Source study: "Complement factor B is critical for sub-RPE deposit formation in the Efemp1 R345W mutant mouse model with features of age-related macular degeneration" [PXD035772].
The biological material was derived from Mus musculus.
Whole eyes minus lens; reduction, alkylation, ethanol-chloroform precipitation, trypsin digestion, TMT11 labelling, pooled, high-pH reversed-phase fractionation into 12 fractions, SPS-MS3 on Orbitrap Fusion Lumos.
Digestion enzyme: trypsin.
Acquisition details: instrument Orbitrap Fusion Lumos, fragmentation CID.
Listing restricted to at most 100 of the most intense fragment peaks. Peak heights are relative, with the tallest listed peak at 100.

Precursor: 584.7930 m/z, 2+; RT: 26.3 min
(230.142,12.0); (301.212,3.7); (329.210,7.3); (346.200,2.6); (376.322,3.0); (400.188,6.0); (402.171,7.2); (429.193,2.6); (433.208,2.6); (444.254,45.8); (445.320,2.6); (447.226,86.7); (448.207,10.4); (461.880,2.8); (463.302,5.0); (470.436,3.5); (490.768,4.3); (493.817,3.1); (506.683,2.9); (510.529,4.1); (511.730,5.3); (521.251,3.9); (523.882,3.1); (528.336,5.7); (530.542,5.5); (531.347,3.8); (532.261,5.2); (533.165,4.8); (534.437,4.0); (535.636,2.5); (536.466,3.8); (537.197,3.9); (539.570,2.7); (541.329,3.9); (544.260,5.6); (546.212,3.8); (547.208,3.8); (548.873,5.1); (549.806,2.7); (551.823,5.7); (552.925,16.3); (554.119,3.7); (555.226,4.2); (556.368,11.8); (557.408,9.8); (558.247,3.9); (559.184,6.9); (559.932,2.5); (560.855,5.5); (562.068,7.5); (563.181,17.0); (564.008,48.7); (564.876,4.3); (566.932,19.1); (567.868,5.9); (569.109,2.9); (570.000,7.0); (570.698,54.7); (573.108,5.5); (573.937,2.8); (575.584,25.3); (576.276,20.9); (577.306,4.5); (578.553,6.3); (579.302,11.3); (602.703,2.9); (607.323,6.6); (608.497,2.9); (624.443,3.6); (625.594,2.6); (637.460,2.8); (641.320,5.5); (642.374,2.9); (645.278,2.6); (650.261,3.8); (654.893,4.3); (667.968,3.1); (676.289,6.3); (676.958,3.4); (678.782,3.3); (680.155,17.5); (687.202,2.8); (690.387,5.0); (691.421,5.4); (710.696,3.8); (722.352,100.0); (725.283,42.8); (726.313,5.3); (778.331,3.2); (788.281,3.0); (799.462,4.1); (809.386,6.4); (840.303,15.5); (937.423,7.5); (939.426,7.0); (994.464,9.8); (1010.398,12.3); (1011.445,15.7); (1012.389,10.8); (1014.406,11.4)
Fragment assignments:
447.226 y4
444.254 b2
607.323 b3
722.352 b4
809.386 b5
937.423 b6
994.464 b7
544.260 y5-18
576.276 p-17^2
Proposed peptide: [+229.1629]-VDYDSQGR (secure, 99%)
Modifications: a TMT 6/10/11-plex tag on the N-terminus | Calculated mass: 1167.5723 Da | Error: -0.7 ppm | Bonds covered: 6 of 7 | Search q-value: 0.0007 | Source protein: Teneurin-3 (Tenm3, Q9WTS6) | Organism: Mus musculus | Observed mass: 1167.571 Da | Order not fixed by the main ion series: V1-D2